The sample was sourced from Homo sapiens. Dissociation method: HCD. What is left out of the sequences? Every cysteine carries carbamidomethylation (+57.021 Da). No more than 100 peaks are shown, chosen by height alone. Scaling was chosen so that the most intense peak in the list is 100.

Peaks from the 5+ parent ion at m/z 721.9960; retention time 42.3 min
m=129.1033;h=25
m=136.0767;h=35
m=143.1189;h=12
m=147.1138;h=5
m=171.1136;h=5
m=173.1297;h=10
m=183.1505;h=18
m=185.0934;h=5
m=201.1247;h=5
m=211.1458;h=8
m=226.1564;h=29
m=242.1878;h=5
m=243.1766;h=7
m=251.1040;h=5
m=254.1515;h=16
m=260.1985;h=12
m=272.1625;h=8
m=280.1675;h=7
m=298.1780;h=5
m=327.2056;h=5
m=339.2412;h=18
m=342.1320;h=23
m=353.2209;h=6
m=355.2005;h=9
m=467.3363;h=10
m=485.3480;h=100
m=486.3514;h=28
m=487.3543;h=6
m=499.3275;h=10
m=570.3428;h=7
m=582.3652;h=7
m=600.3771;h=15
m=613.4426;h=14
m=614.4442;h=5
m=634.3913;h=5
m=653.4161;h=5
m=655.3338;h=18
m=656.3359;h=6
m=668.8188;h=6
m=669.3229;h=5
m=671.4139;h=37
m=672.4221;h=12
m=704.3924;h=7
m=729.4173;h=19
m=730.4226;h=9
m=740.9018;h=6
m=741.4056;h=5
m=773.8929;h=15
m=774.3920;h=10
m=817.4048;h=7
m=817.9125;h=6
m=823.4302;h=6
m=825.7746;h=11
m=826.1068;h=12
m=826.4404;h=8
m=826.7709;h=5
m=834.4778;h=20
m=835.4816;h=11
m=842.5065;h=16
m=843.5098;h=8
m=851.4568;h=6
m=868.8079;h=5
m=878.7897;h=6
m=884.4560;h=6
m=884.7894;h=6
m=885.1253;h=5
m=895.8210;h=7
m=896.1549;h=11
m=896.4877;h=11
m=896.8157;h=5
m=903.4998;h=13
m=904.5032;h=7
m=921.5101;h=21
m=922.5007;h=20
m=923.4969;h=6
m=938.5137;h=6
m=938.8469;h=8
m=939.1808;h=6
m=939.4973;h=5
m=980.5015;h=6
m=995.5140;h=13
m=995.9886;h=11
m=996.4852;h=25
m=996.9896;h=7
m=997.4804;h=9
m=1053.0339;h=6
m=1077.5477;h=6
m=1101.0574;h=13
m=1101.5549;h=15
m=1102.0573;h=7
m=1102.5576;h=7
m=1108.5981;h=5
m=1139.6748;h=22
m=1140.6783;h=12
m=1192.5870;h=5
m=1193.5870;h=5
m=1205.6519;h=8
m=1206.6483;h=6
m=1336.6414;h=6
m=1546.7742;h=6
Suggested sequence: KGITVTAYSPLGSPDRPWAKPEDPSLLEDPKIK
Certainty: very high
Mods: none
Chemical formula: C164H261N41O50
Calculated mass: 3604.9141 Da
Bonds covered: 14 of 32
Neutral mass: 3604.944 Da
Labelled peaks: 129.1033 [y1-18] | 136.0767 [imm Y] | 143.1189 [int GI-28] | 147.1138 [y1] | 171.1136 [int GI] | 173.1297 [int TV-28] | 183.1505 [int PL-28] | 185.0934 [int SP] | 201.1247 [int TV] | 211.1458 [int PL] | 226.1564 [int KP] | 242.1878 [y2-18] | 243.1766 [y4^2] | 251.1040 [int YS] | 254.1515 [int GIT-18] | 260.1985 [y2] | 272.1625 [int GIT] | 280.1675 [int SPL-18] | 298.1780 [int SPL] | 327.2056 [b7-18^2] | 339.2412 [int PKI] | 342.1320 [int PED] | 355.2005 [int KPE] | 467.3363 [y4-18] | 485.3480 [y4] | 486.3514 [y4+i] | 487.3543 [y4+2i] | 499.3275 [b5] | 570.3428 [y10^2] | 582.3652 [b6-18] | 600.3771 [b6] | 655.3338 [int PSLLED] | 656.3359 [int PSLLED+i] | 671.4139 [b7] | 672.4221 [b7+i] | 729.4173 [y6] | 730.4226 [y6+i] | 740.9018 [y13^2] | 741.4056 [y13^2+i] | 825.7746 [y22^3] | 826.1068 [y22^3+i] | 826.4404 [y22^3+2i] | 826.7709 [y22^3+3i] | 834.4778 [b8] | 835.4816 [b8+i] | 842.5065 [y7] | 843.5098 [y7+i] | 884.4560 [b25^3] | 884.7894 [b25^3+i] | 885.1253 [b25^3+2i] | 895.8210 [y24^3] | 896.1549 [y24^3+i] | 896.4877 [y24^3+2i] | 896.8157 [y24^3+3i] | 903.4998 [b9-18] | 904.5032 [b9-18+i] | 921.5101 [b9] | 1108.5981 [y19-18^2] | 1139.6748 [y10] | 1140.6783 [y10+i]